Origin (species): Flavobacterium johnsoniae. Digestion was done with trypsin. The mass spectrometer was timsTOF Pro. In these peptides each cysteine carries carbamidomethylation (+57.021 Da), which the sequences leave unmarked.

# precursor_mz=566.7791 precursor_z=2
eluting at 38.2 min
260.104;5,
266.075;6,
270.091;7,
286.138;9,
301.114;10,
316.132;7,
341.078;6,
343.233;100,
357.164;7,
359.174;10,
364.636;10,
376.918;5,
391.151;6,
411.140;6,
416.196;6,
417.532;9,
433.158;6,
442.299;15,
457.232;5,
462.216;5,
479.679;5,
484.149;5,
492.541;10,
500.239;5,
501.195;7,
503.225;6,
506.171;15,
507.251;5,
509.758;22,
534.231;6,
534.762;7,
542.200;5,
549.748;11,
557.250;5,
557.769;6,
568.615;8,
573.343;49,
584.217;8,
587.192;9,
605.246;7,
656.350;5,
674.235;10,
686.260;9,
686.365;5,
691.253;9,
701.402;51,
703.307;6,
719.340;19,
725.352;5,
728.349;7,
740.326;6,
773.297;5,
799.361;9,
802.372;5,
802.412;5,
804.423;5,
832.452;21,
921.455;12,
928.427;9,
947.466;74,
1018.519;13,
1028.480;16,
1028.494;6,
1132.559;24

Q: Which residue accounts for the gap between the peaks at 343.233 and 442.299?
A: The step is 99.066; valine (V) has residue mass 99.068 and matches it.

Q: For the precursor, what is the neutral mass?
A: (m/z − 1.00728) × 2 = 1131.544 Da.

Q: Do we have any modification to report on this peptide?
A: No, none to report.

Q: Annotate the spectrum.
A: 301.114: b_3, 343.233: y_3, 359.174: int(QMV), 442.299: y_4, 506.171: int(DMQM), 509.758: y_9++, 542.200: b_5-H2O, 557.769: parent-H2O++, 573.343: y_5, 674.235: b_6-NH3, 691.253: b_6, 701.402: y_6, 773.297: b_7-NH3, 832.452: y_7, 947.466: y_8, 1018.519: y_9

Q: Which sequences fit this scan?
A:
  NADMQMVPVK	firm, 99%